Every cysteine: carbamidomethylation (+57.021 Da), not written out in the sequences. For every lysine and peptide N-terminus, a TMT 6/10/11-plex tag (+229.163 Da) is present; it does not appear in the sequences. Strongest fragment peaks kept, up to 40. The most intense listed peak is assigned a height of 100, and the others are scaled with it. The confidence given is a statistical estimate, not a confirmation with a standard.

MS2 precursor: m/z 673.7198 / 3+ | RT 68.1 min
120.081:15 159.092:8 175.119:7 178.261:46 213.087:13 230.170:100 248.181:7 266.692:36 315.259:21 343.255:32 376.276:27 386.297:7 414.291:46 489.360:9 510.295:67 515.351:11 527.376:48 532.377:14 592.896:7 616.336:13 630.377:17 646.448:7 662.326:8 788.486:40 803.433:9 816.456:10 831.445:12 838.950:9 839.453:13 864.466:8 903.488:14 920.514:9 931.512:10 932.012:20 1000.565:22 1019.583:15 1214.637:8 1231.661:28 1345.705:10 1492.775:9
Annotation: 376.28: y1, 532.38: y2, 266.69: y2^2, 920.51: y5, 1019.58: y6, 510.30: y6^2, 1231.66: y8, 616.34: y8^2, 1345.71: y9, 1492.78: y10, 803.43: y11^2, 838.95: y12^2, 343.26: b1, 414.29: b2, 527.38: b3, 788.49: b5, 1000.57: b7, 515.35: y2-NH3, 630.38: y3-NH3, 816.46: y4-NH3, 903.49: y5-NH3, 1214.64: y8-NH3, 315.26: a1, 386.30: a2, 213.09: internal PD, 120.08: imm(F), 159.09: imm(W), 230.17: tag ion, 839.45: y12^2+i
Proposed peptides:
1) LALFNPDVSWDRK (prob. 0.99)
Modifications: only the fixed ones; Molecular formula: C88[13C]8H149N21[15N]2O24; Matched intensity: 83%; Backbone bonds with an ion: 9 of 12; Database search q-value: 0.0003; Neutral mass: 2018.138 Da; Order not shown by the fragments: P6-D7, S9-D11

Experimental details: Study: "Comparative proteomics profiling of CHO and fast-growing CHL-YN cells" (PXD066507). Sample origin: Cricetulus griseus. Recorded for this sample: tmt channels: CHO-K1-IgG cells, CHL-YN-IgG cells, lung tissue (triplicates); fraction: 23. Cleavage enzyme: trypsin. The spectra come from Orbitrap Fusion Lumos, and fragmentation was by HCD.